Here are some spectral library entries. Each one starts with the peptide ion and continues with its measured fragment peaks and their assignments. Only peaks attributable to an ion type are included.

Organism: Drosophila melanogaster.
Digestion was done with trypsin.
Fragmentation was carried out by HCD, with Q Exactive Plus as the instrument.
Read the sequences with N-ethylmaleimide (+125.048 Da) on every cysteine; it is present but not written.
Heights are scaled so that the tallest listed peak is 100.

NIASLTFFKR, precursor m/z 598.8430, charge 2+
84.082 (rel. int. 10) "immonium K-NH3"
86.097 (rel. int. 87) "immonium L/I"
87.056 (rel. int. 6) "a1"
120.081 (rel. int. 21) "immonium F"
175.119 (rel. int. 19) "y1"
200.140 (rel. int. 100) "a2"
221.129 (rel. int. 44) "internal TF-CO"
228.134 (rel. int. 42) "b2"
249.124 (rel. int. 11) "internal TF"
299.172 (rel. int. 15) "b3"
485.280 (rel. int. 16) "y8++"
698.399 (rel. int. 17) "y5"
811.480 (rel. int. 10) "y6"
898.515 (rel. int. 36) "y7"
969.552 (rel. int. 83) "y8"
Estimated probability: 99%

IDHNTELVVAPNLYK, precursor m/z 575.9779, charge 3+
129.102 (rel. int. 53) "y1-H2O"
130.086 (rel. int. 20) "y1-NH3"
136.076 (rel. int. 32) "immonium Y"
147.113 (rel. int. 40) "y1"
201.123 (rel. int. 100) "a2"
229.118 (rel. int. 50) "b2"
634.357 (rel. int. 63) "y5"
705.393 (rel. int. 44) "y6"
710.311 (rel. int. 34) "b6"
804.459 (rel. int. 73) "y7"
823.394 (rel. int. 53) "b7"
922.462 (rel. int. 29) "b8"
Estimated probability: 98%